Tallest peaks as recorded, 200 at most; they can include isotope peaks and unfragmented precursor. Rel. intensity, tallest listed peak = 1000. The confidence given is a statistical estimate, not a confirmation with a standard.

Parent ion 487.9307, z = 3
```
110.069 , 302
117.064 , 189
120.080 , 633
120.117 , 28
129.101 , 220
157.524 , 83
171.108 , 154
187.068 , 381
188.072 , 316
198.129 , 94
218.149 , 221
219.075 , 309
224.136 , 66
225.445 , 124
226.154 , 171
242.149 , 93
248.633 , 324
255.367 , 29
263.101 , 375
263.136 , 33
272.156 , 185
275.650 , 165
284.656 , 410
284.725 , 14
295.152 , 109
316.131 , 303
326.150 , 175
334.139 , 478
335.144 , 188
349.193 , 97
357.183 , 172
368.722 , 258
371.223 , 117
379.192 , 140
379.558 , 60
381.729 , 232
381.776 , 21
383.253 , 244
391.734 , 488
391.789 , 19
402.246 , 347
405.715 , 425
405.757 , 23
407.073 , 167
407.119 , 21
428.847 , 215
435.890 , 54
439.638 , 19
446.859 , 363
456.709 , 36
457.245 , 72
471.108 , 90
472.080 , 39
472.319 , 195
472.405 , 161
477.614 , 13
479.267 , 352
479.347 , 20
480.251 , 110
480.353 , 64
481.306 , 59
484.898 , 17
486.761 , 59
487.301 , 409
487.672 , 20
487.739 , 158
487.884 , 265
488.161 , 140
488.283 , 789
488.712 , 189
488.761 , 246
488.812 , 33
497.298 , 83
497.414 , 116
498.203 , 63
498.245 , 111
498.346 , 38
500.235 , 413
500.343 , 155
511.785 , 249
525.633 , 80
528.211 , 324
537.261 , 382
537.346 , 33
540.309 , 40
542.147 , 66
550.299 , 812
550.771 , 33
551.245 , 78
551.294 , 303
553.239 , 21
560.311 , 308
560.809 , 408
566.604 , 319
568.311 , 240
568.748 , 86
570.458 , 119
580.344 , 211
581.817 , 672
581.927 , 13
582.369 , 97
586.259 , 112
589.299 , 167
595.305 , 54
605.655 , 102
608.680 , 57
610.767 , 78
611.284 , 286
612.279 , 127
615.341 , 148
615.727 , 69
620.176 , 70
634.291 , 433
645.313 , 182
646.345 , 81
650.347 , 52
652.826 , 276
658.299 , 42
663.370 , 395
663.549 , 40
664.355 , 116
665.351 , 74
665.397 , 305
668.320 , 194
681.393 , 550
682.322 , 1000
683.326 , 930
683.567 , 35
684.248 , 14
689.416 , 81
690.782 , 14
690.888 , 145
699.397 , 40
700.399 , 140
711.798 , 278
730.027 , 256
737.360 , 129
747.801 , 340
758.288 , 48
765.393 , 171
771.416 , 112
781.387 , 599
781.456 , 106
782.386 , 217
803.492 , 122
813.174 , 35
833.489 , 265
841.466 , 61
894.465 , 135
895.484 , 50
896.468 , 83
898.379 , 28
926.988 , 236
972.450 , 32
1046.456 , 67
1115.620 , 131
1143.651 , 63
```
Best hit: EGIPK[+43.0058]LVADFMAK
Confidence: tentative
Competing matches: [+43.0058]-EGIPKLVADFMAK (doubtful)
Source protein: All-trans-retinol dehydrogenase [NAD(+)] ADH1B (ADH1B, P00325); Residues: 327-339; Protein's organism: Homo sapiens; Neutral mass: 1460.770 Da
Assigned peaks under the best match: 682.322 y6, 550.299 b5-H2O, 581.817 y10++, 120.080 immonium F, 781.387 y7, 681.393 b6, 334.139 int. ADF, 284.656 b5++, 663.370 b6-H2O, 187.068 b2, 248.633 y4++, 611.284 y5, 833.489 b8-H2O, 568.311 b5, 381.729 b7-H2O++, 218.149 y2, 129.101 y1-H2O, 782.386 y7 iso1, 335.144 int. ADF iso1, 272.156 a3, 275.650 b5-H2O++, 379.192 b4-H2O, 894.465 y8, 664.355 b6-NH3, 349.193 y3, 540.309 a5

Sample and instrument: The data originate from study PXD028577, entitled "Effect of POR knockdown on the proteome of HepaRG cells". The sample was obtained from Homo sapiens. Proteins were subjected to digestion with trypsin. Acquired on 6550 iFunnel Q-TOF LC/MS.